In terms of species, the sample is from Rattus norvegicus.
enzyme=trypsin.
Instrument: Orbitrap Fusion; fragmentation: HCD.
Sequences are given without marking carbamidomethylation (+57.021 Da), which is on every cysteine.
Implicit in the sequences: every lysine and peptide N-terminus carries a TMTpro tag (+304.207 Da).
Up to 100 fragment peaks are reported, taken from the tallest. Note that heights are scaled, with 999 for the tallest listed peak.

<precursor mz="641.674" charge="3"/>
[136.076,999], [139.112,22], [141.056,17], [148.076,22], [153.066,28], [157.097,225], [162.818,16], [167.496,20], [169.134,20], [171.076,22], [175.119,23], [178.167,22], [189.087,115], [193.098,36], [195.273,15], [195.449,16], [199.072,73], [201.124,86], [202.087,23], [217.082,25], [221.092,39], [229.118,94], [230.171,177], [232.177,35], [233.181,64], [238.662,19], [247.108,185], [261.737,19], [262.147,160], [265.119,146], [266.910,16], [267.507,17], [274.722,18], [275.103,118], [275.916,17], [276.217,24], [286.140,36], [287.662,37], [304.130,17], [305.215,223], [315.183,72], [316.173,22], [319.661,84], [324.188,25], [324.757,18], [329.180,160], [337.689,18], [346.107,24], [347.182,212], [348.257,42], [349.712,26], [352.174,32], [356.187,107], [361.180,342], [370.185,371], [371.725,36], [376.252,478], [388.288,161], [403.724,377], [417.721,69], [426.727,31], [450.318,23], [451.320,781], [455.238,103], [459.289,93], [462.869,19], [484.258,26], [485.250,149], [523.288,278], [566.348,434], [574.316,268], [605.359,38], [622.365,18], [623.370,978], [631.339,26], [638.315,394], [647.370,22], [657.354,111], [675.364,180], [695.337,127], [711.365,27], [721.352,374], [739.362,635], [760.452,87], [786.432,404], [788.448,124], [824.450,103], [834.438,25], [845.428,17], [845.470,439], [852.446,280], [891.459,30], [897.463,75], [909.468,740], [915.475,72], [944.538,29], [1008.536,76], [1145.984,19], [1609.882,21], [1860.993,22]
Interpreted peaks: imm Y (136.076), internal-GV (157.097), internal-DT-28 (189.087), internal-YG-28 (193.098), internal-DT-18 (199.072), internal-VE-28 (201.124), internal-DT (217.082), internal-YG (221.092), internal-VE (229.118), internal-GVE (286.140), tag ion (305.215), a1 (348.257), b1 (376.252), y1 (451.320), b2-64 (459.289), b2 (523.288), y2 (566.348), b3-64 (574.316), y3-18 (605.359), y3 (623.370), b3 (638.315), b4-64 (675.364), a4 (711.365), b4-18 (721.352), b4 (739.362), y4 (786.432), b5-64 (788.448), a5 (824.450), b5-18 (834.438), b6-64 (845.470), b5 (852.446), b6-18 (891.459), y5-18 (897.463), b6 (909.468), y5 (915.475), b7-64 (944.538), b7 (1008.536)
Possible peptides: {"AM[+15.9949]DTLGVEYGDK": "secure"}
Calculated mass: 1921.9952 Da
Bond coverage: 11 of 11
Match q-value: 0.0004
From protein: Guanine nucleotide-binding protein G(o) subunit alpha (Gnao1, P59215)
Protein positions: 87-98
Neutral mass: 1922.000 Da